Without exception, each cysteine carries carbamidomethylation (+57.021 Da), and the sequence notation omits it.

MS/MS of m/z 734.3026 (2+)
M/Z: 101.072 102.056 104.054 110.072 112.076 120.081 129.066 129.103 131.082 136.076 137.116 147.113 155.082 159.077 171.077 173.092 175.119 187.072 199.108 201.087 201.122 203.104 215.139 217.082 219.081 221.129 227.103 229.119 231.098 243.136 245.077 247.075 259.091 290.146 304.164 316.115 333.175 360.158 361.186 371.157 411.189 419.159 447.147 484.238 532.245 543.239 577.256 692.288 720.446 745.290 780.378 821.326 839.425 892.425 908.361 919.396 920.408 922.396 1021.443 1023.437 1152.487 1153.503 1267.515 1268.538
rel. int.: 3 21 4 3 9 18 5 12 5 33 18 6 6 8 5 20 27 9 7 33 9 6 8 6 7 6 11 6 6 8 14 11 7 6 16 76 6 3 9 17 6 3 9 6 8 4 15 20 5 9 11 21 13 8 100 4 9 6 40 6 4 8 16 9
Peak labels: 175.119 = y1, 290.146 = y2, 361.186 = y3, 577.256 = y5, 692.288 = y6, 821.326 = y7, 908.361 = y8, 1021.443 = y9, 1152.487 = y10, 1267.515 = y11, 201.087 = b2, 316.115 = b3, 173.092 = a2, 159.077 = int. DA-CO, 187.072 = int. DA, 201.122 = int. LS, 217.082 = int. SE, 219.081 = int. DM-CO, 245.077 = int. ED, 247.075 = int. DM, 360.158 = int. DML, 102.056 = imm(E), 104.054 = imm(M)
Match: AEDMLSEDTDADR
Confidence in the match: firm, 99%
Error: +5.1 ppm; Share of listed intensity explained: 57%; Protein match: Serine/threonine-protein kinase WNK2 (WNK2, Q9Y3S1)

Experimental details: Material from Homo sapiens was analysed. Recorded for this sample: material: prostate tissue (FFPE radical prostatectomy); extract: whole cell protein extract, SAX fractionated; method: Super-SILAC spike-in reference, Q Exactive. Digestion of the proteins employed trypsin. The peptide ions were fragmented by HCD.